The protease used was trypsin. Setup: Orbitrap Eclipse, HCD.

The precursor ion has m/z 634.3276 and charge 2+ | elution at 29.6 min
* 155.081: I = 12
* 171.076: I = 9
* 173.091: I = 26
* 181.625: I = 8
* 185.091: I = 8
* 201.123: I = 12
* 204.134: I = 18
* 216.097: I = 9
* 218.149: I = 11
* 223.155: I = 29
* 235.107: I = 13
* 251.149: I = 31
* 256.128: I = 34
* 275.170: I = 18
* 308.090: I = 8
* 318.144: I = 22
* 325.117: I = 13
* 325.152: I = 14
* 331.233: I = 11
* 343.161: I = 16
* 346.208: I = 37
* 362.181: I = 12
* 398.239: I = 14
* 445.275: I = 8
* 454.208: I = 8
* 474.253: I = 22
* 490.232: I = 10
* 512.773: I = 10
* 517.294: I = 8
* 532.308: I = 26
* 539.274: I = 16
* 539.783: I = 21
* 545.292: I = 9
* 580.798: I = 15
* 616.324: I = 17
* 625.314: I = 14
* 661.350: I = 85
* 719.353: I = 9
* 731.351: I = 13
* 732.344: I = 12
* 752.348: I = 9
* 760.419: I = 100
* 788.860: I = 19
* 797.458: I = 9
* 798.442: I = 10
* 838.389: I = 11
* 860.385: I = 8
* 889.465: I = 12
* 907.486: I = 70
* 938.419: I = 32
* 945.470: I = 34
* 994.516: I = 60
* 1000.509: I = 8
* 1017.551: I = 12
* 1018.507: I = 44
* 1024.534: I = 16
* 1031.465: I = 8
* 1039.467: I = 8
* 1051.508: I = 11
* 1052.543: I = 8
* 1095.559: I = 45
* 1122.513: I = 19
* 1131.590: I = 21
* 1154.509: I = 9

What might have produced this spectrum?
ATTSFVESVAAGK, probability 99%

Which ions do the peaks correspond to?
155.081 = b2-18, 173.091 = b2, 204.134 = y2, 235.107 = internal SF, 256.128 = b3-18, 275.170 = y3, 343.161 = b4-18, 346.208 = y4, 445.275 = y5, 490.232 = b5-18, 532.308 = y6, 661.350 = y7, 760.419 = y8, 907.486 = y9, 994.516 = y10, 1095.559 = y11

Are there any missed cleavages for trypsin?
There are none.

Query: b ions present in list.
b2.

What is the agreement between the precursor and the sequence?
The deviation from the calculated m/z of 634.3301 is -3.9 ppm.